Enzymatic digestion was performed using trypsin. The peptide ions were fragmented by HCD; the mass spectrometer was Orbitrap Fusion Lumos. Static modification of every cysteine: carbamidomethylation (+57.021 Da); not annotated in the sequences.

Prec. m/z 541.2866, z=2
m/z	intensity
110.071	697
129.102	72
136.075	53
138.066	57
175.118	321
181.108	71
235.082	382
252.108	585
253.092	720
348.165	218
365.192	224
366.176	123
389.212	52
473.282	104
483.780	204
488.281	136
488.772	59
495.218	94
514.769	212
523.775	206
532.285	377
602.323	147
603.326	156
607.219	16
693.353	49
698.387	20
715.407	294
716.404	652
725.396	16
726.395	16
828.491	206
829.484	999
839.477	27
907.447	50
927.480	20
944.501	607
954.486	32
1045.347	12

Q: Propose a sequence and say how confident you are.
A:
1) HDIEVVVDR (confidence 99%)

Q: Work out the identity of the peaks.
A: 175.118 is y1; 389.212 is y3; 488.281 is y4; 944.501 is y8; 253.092 is b2; 366.176 is b3; 495.218 is b4; 693.353 is b6; 907.447 is b8; 698.387 is y6-H2O; 927.480 is y8-NH3; 235.082 is b2-H2O; 348.165 is b3-H2O; 110.071 is immonium H

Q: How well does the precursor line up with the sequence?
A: Theoretical m/z = 541.2855, thus error = +2.1 ppm.

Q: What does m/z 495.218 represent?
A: Peak m/z 495.218 -> b4: the first 4 residues (HDIE), charge 1+.